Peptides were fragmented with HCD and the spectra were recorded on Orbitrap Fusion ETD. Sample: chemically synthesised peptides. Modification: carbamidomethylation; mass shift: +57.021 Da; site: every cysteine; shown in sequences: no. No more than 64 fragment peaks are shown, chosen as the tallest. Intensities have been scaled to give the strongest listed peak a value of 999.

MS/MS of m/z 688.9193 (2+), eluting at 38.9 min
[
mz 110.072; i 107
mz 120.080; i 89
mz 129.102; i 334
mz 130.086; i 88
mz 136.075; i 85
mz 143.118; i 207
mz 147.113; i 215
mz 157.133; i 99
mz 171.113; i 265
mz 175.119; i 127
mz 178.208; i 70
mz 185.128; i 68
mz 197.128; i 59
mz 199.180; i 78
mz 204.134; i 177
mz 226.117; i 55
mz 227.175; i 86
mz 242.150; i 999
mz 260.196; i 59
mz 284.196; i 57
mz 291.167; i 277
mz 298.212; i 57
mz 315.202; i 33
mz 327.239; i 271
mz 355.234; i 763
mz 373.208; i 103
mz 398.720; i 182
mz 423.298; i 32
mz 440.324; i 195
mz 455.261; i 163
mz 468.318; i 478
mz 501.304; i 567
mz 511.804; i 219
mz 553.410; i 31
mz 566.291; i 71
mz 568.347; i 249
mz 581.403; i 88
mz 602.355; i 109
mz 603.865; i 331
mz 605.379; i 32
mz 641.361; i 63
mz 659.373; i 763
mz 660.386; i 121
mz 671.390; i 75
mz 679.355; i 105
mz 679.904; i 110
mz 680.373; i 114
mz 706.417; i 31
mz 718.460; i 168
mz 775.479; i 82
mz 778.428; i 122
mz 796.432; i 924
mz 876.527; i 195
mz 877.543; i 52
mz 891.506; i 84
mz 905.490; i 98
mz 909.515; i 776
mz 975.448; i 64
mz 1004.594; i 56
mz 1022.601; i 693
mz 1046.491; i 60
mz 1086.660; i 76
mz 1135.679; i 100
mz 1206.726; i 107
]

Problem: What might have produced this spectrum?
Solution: GIAIIIHGTPLSGK, 0.99

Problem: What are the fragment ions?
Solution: 242.150 -> b3, 796.432 -> y8, 909.515 -> y9, 355.234 -> b4, 659.373 -> y7, 1022.601 -> y10, 501.304 -> y5, 468.318 -> b5, 129.102 -> y1-H2O, 603.865 -> y12^2, 291.167 -> y3, 327.239 -> a4, 171.113 -> b2, 568.347 -> y11^2, 511.804 -> y10^2, 147.113 -> y1, 143.118 -> a2, 440.324 -> a5, 876.527 -> b9, 398.720 -> y8^2, 204.134 -> y2, 718.460 -> b7, 455.261 -> y9^2, 778.428 -> y8-H2O, 660.386 -> y7 isotope, 602.355 -> y6, 110.072 -> imm. H, 1206.726 -> y12, 1135.679 -> y11, 157.133 -> internal-IA-CO, 581.403 -> b6, 130.086 -> y1-NH3, 227.175 -> internal-II, 891.506 -> y9-H2O, 775.479 -> b8, 199.180 -> internal-II-CO, 1086.660 -> b11, 185.128 -> internal-IA, 641.361 -> y7-H2O, 298.212 -> internal-IAI, 1004.594 -> y10-H2O, 877.543 -> b9 isotope, 553.410 -> a6

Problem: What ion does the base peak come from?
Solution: mz=242.150; ion=b3; description=the first 3 residues (GIA), charge 1+

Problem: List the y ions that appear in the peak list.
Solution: y1, y2, y3, y5, y6, y7, y8, y9, y10, y11 and y12.

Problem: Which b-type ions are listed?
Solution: b2, b3, b4, b5, b6, b7, b8, b9 and b11.

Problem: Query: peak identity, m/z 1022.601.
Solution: You are looking at y10 at m/z 1022.601, which corresponds to the last 10 residues (IIHGTPLSGK), charge 1+.